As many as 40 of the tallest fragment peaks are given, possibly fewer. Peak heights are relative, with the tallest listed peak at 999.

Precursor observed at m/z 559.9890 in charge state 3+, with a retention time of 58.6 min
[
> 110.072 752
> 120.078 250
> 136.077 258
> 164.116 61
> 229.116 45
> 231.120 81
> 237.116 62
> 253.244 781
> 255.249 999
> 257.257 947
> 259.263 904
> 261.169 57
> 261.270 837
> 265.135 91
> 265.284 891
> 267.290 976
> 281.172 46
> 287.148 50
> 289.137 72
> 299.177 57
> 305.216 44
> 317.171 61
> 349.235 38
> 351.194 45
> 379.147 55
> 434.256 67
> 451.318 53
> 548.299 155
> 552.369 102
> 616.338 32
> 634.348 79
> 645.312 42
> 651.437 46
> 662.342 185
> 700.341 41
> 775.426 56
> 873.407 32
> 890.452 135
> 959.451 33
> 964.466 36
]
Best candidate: (+304.21)-ENNIDHVTK(+304.21) (90%)
PTMs: a TMTpro tag on the N-terminus and a TMTpro tag on K9; Calculated mass: 1676.9343 Da; Share of listed intensity explained: 18%; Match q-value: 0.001; Source protein: Acyl-CoA-binding domain-containing protein 6 (Acbd6, G3H7I4); Position in protein: 168-176; Species: Cricetulus griseus; Observed mass: 1676.945 Da; Stretches of unproven order: none
Fragment ions:
[
> 110.072 752 immonium H
> 120.078 250 n/a
> 136.077 258 n/a
> 164.116 61 n/a
> 229.116 45 n/a
> 231.120 81 n/a
> 237.116 62 n/a
> 253.244 781 n/a
> 255.249 999 n/a
> 257.257 947 n/a
> 259.263 904 n/a
> 261.169 57 n/a
> 261.270 837 n/a
> 265.135 91 n/a
> 265.284 891 n/a
> 267.290 976 n/a
> 281.172 46 n/a
> 287.148 50 n/a
> 289.137 72 n/a
> 299.177 57 n/a
> 305.216 44 whole tag
> 317.171 61 n/a
> 349.235 38 n/a
> 351.194 45 n/a
> 379.147 55 n/a
> 434.256 67 b1
> 451.318 53 y1
> 548.299 155 b2
> 552.369 102 y2
> 616.338 32 n/a
> 634.348 79 a3
> 645.312 42 b3-NH3
> 651.437 46 y3
> 662.342 185 b3
> 700.341 41 n/a
> 775.426 56 b4
> 873.407 32 n/a
> 890.452 135 b5
> 959.451 33 n/a
> 964.466 36 n/a
]

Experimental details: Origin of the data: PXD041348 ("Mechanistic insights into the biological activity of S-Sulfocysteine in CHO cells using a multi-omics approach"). The sample was obtained from Cricetulus griseus. Sample conditions: run type: fraction series; strain: CHO-K1 GS; material: cells; extract: tryptic peptides, high pH reversed-phase fraction; fraction: fraction 2. Protein cleavage by trypsin. Analysis was carried out on timsTOF Pro.